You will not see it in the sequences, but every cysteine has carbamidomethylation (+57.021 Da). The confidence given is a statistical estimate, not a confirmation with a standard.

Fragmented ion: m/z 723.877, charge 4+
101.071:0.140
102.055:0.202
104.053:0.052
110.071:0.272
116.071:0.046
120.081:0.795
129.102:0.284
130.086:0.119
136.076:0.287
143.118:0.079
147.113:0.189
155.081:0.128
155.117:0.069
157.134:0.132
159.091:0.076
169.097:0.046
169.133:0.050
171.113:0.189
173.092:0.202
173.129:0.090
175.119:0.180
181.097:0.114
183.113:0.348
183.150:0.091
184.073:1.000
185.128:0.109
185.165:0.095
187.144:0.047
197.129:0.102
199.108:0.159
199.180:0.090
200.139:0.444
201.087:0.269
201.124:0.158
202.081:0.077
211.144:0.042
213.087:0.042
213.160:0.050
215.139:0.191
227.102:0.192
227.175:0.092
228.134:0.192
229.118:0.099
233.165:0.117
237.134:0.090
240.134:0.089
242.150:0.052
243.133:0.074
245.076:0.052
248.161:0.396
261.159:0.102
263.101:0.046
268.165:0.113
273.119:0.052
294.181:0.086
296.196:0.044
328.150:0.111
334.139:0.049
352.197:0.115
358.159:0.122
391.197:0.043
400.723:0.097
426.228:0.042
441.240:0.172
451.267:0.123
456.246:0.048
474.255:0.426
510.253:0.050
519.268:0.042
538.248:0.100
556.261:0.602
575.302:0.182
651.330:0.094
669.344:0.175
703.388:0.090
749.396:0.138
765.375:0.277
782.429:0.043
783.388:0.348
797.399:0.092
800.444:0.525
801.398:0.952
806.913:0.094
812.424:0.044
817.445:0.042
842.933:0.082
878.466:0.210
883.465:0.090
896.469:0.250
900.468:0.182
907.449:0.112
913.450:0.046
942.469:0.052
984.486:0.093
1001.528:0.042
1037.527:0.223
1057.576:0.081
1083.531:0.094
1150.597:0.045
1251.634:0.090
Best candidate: QVPTLEDLLAEADFVTLHVPETPETK, probability 99%
Modifications: none
Chemical formula: C130H206N30O44
Theoretical neutral mass: 2891.4804 Da
Matched intensity: 69%
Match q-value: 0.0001
Protein: 2-oxoglutarate reductase (NCU01439, Q7RWH3)
Position in protein: 238-263
Organism: Neurospora crassa
Precursor neutral mass: 2891.479 Da
Order taken from the database: Q1-V2, P3-T4, L5-D7, A10-A12, F14-T16, P20-E21, P23-E24
Peak labels: y1+ (147.113) | y2+ (248.161) | y4+ (474.255) | y5+ (575.302) | y7+ (801.398) | y8+ (900.468) | y9+ (1037.527) | y9++ (519.268) | y10+ (1150.597) | y13++ (749.396) | y14++ (806.913) | y17++ (942.469) | b2+ (228.134) | b4+ (426.228) | b7+ (783.388) | b8+ (896.469) | y1-H2O+ (129.102) | y1-NH3+ (130.086) | y2-NH3++ (116.071) | y4-H2O+ (456.246) | y4-NH3++ (229.118) | y9-H2O++ (510.253) | b6-NH3+ (651.330) | b7-H2O+ (765.375) | b8-H2O+ (878.466) | a1+ (101.071) | a2+ (200.139) | int LA-CO (157.134) | int VP-CO (169.133) | int PT-CO (171.113) | int AE-CO (173.092) | int VT-CO (173.129) | int PT-H2O (181.097) | int VT-H2O (183.113) | int LA (185.128) | int TL-CO (187.144) | int VP (197.129) | int PT (199.108) | int LL-CO (199.180) | int AE (201.087) | int VT (201.124) | int TL (215.139) | int PE (227.102) | int LL (227.175) | int HV (237.134) | int LE (243.133) | int ED (245.076) | int DF (263.101) | int PET (328.150) | int ADF (334.139) | int TLH (352.197) | int LED (358.159) | int VTLH (451.267) | int PTLED (556.261) | int PTLEDL (669.344) | imm. E (102.055) | imm. H (110.071) | imm. F (120.081)

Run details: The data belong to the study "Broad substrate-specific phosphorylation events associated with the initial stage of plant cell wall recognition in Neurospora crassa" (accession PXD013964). This sample is of Neurospora crassa origin. Sample conditions: strain: FGSC 2489; genotype: wild type; medium: Vogel's salts, pre-grown on 2% sucrose; treatment: glucomannodextrins; dose: 2 mM; time: 2 minute. Protease for the digest: trypsin. Note that the instrument was Q Exactive.